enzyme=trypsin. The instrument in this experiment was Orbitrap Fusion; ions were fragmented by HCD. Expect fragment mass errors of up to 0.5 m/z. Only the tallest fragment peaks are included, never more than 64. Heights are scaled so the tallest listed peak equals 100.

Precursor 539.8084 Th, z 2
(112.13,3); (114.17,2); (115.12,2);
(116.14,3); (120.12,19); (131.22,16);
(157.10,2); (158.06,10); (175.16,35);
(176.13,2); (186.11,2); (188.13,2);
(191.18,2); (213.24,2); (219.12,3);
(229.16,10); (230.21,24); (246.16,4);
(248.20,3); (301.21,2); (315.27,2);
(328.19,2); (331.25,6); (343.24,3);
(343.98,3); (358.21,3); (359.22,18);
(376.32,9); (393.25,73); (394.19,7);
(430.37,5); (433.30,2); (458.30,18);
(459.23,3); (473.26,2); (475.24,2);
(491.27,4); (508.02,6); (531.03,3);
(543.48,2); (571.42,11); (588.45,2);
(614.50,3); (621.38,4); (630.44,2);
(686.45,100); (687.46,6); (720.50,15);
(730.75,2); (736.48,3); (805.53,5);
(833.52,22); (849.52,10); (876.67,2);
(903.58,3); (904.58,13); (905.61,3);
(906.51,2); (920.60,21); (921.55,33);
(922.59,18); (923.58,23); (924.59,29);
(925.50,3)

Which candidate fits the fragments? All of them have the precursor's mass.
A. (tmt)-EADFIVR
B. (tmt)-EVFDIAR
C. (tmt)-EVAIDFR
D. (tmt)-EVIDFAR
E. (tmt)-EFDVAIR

D, i.e. (tmt)-EVIDFAR. Series b and y, matched ions: 6 for A, 8 for B, 6 for C, 12 for D and 7 for E.

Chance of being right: 99%
Explained peaks: y1 (175.16), y2 (246.16), y3 (393.25), y5 (621.38), y6 (720.50), b1 (359.22), b2 (458.30), b3 (571.42), b4 (686.45), b5 (833.52), b6 (904.58), y1-NH3 (158.06), y2-NH3 (229.16), y3-NH3 (376.32), y4-NH3 (491.27), a1 (331.25), a2 (430.37), a3 (543.48), a5 (805.53), prec-H2O(2+) (531.03), imm(F) (120.12), y3+i (394.19), b2+i (459.23), b4+i (687.46), b6+i (905.61)